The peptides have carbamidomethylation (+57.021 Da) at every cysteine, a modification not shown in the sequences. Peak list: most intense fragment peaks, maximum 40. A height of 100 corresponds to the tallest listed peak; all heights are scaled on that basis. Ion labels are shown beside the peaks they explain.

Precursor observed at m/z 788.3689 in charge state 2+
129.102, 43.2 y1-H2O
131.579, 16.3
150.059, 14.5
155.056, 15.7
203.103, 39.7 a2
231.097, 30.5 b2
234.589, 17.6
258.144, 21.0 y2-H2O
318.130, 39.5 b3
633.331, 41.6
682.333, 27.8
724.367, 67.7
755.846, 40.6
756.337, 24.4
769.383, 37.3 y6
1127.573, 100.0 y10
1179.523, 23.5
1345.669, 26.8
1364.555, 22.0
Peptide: TESMGSTIHQLDEK
Reliability: 90%
Elemental formula: C64H106N18O26S
Explained intensity: 48%
Cleavages seen: 4 of 13
Precursor neutral mass: 1574.723 Da
Order not shown by the fragments: T1-E2, G5-I8, H9-K14

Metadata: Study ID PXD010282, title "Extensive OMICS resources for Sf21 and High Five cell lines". Species listed for the study: Spodoptera frugiperda and Trichoplusia ni. Conditions of this sample: strain: High Five; material: cells; extract: tryptic peptides, high pH reversed-phase prefractionated; method: MaxQuant Andromeda peak list, HCD FTMS. The digest was prepared with trypsin. Where isotope peaks gave a fragment's charge, it was converted to its singly charged m/z.